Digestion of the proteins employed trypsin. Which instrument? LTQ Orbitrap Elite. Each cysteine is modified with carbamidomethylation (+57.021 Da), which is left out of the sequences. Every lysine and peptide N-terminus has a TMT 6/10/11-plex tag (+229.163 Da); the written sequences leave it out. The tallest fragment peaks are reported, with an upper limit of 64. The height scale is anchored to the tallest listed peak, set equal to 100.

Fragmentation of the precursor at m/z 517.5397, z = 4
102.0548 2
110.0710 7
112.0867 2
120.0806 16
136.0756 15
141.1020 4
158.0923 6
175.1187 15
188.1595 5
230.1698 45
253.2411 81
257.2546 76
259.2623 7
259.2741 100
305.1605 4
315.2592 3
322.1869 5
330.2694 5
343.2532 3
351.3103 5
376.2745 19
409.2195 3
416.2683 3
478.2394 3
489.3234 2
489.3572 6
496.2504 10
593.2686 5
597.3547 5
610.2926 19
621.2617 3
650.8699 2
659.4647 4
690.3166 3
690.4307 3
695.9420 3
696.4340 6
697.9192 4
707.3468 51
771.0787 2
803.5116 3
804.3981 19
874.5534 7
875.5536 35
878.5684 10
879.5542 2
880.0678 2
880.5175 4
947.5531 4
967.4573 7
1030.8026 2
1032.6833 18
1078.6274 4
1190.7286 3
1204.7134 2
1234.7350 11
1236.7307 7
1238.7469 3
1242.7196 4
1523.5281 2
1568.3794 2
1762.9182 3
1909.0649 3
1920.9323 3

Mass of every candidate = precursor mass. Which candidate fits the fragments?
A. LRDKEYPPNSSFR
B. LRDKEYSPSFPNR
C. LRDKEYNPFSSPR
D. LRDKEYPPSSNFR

A, i.e. LRDKEYPPNSSFR.

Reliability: almost certain
Explained peaks: imm(E) (102.0548), imm(R-NH3) (112.0867), imm(F) (120.0806), imm(Y) (136.0756), y1-NH3 (158.0923), y1 (175.1187), whole tag (230.1698), y2-NH3 (305.1605), a1 (315.2592), y2 (322.1869), b1 (343.2532), y3 (409.2195), y4-H2O (478.2394), y4 (496.2504), y5-NH3 (593.2686), b3-NH3 (597.3547), y5 (610.2926), y6-NH3 (690.3166), y6 (707.3468), y7 (804.3981), y8 (967.4573)